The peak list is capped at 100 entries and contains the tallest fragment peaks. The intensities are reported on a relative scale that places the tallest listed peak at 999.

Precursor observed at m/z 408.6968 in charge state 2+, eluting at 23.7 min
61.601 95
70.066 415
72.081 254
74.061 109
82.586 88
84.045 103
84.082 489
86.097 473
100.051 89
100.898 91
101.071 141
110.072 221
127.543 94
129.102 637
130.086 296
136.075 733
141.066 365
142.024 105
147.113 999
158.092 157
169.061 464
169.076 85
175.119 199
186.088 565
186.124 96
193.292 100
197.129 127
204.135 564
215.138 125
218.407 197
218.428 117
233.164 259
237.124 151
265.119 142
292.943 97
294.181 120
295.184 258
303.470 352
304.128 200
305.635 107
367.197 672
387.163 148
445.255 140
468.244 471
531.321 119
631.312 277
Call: ANYTYGK (confident)
Calculated mass: 815.3814 Da
Bonds covered: 5 of 6
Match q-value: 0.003
Observed mass: 815.379 Da
Identified fragments:
147.11	y1+
204.14	y2+
367.20	y3+
468.24	y4+
631.31	y5+
186.09	b2+
129.10	y1-H2O+
130.09	y1-NH3+
186.12	y2-H2O+
169.06	b2-NH3+
158.09	a2+
237.12	internal YT-CO
265.12	internal YT
74.06	Imm-T
84.08	Imm-K-NH3
136.08	Imm-Y

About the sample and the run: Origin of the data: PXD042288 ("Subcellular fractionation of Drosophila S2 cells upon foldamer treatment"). Organism(s): Drosophila melanogaster. Sample conditions: material: cultured cells; medium: Schneider's Drosophila medium; time: 48 h. For digestion, trypsin was used. Recorded with HCD fragmentation (instrument: Q Exactive HF).